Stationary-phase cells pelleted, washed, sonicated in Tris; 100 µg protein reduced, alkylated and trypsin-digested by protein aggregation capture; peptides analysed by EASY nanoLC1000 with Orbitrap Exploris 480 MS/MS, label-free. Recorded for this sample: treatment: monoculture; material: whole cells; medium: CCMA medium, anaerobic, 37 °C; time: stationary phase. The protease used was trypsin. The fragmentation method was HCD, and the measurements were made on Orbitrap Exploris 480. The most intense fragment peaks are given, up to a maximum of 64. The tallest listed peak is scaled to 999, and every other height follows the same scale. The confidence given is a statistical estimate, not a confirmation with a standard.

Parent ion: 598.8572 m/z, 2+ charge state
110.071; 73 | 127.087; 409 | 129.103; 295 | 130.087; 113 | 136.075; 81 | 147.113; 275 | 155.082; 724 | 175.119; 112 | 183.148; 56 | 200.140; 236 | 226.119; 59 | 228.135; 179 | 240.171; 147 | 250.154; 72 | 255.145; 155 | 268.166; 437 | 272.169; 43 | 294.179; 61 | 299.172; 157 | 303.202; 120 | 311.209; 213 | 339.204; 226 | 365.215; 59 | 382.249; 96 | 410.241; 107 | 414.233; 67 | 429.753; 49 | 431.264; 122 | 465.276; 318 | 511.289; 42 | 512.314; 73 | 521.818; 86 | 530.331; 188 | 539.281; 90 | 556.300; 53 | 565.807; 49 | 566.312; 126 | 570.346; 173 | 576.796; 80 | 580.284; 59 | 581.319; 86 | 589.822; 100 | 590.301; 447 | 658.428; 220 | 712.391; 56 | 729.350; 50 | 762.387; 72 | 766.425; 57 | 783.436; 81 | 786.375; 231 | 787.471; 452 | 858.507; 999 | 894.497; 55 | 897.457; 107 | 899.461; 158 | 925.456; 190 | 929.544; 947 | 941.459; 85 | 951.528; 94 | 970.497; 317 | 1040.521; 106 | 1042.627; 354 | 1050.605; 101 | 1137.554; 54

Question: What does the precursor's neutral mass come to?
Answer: It comes to 1195.700 Da, via (m/z − 1.00728) × 2.

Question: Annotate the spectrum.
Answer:
127.087 → a2
129.103 → y1-18
130.087 → y1-17
147.113 → y1
155.082 → b2
200.140 → int VQ-28
228.135 → int VQ
240.171 → a3
250.154 → b3-18
268.166 → b3
303.202 → y3
311.209 → a4
339.204 → b4
382.249 → a5
410.241 → b5
414.233 → y4-17
429.753 → y8(2+)
431.264 → y4
465.276 → y9(2+)
511.289 → a6
521.818 → y10(2+)
530.331 → y5
539.281 → b6
570.346 → y11(2+)
658.428 → y6
787.471 → y7
858.507 → y8
929.544 → y9
951.528 → b10
1042.627 → y10
1050.605 → b11

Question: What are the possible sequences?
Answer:
  GPLAAEKVQGVK, probability 0.99

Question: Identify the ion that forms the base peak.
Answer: The ion observed at m/z 858.507 is y8. It represents the last 8 residues (AEKVQGVK), charge 1+.